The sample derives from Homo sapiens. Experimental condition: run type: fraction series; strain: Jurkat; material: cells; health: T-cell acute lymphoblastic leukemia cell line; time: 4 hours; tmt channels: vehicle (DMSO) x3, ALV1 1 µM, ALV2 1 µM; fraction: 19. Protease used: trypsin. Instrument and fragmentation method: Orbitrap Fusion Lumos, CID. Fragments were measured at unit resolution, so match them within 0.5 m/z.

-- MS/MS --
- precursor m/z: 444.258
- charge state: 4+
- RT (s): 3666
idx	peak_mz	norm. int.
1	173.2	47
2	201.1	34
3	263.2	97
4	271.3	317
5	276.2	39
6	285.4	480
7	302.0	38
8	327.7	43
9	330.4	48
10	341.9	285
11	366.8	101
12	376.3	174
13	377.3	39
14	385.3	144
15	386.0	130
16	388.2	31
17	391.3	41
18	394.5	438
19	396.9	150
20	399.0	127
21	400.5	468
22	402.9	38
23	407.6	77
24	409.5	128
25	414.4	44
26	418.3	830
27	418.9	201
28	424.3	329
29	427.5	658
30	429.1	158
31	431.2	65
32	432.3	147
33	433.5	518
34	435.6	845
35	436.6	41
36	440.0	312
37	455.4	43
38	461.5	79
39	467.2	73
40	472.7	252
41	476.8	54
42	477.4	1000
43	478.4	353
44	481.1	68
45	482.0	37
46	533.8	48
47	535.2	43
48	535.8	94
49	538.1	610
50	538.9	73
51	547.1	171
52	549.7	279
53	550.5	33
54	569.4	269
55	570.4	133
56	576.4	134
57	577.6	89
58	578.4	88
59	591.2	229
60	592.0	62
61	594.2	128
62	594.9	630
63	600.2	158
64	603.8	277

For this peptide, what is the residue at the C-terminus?
Lysine, i.e. K.

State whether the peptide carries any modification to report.
Yes. Modification entry: a TMT 6/10/11-plex tag on the N-terminus and a TMT 6/10/11-plex tag on K11.

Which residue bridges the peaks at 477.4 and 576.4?
The spacing of 99.0 matches valine (V), whose residue mass is 99.1.

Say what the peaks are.
y1+ 376.3
y2+ 477.4
y3+ 576.4
y7++ 547.1
y8++ 603.8
b2+ 432.3
b3+ 569.4
b3++ 285.4
b4++ 341.9
b7++ 549.7
b8++ 600.2
b8+++ 400.5
b9+++ 433.5
b2-H2O+ 414.4
precursor-H2O++++ 440.0
y1+ iso1 377.3
y2+ iso1 478.4
b3+ iso1 570.4

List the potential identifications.
[TMT6plex]-TTHLMFHTVTK[TMT6plex] 99%